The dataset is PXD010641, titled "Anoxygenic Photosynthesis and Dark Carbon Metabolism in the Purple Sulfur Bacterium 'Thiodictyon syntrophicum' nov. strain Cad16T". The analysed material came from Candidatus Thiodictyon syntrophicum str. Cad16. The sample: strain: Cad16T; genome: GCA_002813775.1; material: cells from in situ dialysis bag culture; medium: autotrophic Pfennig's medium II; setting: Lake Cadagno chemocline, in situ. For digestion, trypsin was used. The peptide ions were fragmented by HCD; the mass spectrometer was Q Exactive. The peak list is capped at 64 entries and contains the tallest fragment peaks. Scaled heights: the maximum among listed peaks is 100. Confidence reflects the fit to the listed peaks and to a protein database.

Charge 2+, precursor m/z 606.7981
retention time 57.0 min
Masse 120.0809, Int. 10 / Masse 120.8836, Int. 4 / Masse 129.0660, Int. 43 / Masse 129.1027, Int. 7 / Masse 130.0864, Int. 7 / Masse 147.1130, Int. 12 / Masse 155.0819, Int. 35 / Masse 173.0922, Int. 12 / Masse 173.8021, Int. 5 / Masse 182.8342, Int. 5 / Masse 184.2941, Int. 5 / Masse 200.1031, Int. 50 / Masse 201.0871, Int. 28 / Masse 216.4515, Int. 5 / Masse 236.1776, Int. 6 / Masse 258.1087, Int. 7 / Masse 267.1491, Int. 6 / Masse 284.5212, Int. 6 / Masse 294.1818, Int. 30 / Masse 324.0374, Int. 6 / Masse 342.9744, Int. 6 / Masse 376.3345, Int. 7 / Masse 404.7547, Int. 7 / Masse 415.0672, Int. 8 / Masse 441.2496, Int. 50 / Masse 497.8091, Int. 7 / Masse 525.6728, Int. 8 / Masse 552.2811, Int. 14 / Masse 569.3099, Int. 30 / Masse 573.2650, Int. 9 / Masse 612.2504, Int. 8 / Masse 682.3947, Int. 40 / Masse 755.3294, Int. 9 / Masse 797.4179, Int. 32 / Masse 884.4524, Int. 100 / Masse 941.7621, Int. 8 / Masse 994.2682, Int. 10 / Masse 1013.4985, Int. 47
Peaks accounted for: y_1 at 147.1130 | y_2 at 294.1818 | y_3 at 441.2496 | y_4 at 569.3099 | y_5 at 682.3947 | y_6 at 797.4179 | y_7 at 884.4524 | y_8 at 1013.4985 | b_2 at 129.0660 | b_3 at 200.1031 | y_1-H2O at 129.1027 | y_1-NH3 at 130.0864 | y_4-NH3 at 552.2811 | internal AE-CO at 173.0922 | internal AE at 201.0871 | internal GAE at 258.1087 | imm F at 120.0809
Match: AGAESDIQFFK
How sure: confident
Modified residues: none; Intensity explained: 75%; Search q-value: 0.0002; From protein: Uncharacterized protein (THSYN_31060, A0A2K8UIL8); Location: 50-60; Protein's organism: Candidatus Thiodictyon; Precursor neutral mass: 1211.582 Da; Order not fixed by the main ion series: A1-G2